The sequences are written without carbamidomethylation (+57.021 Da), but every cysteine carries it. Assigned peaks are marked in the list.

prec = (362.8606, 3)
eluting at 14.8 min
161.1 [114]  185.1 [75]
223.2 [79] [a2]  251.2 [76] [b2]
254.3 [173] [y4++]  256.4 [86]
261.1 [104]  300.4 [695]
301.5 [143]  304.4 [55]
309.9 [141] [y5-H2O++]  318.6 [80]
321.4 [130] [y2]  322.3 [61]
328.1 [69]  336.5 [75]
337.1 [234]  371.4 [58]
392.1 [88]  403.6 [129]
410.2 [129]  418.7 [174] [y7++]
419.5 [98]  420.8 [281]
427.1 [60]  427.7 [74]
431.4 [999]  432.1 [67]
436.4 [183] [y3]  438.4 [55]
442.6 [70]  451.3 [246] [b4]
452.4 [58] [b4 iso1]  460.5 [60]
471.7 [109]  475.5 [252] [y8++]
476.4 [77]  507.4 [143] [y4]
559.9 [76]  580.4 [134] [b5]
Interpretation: HIAEEADR[Label:13C(6)15N(4)]K[Label:13C(6)15N(2)], 0.99
Modified residues: a heavy SILAC label on R8 and a heavy SILAC label on K9
Bonds covered: 6 of 8
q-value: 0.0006
Measured neutral mass: 1085.560 Da
Order not fixed by the main ion series: A3-E4, R8-K9

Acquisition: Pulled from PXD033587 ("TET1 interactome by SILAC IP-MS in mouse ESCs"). Sample origin: Mus musculus. FLAG immunoprecipitation, SDS elution, SDS-PAGE with 5-7 gel slices per lane, trypsin digestion; nano reverse-phase C18 LC, LTQ-Orbitrap Velos with CID; SILAC light versus heavy (Lys6 or Lys8/Arg10) label swap. Experimental condition: material: embryonic stem cells; silac mix: empty vector IP (light) vs Tet1 FLAG IP (heavy). The peptides result from digestion with trypsin. Tandem mass spectra were obtained on LTQ Orbitrap Velos by means of CID fragmentation. Fragments were measured at unit resolution, so match them within 0.5 m/z.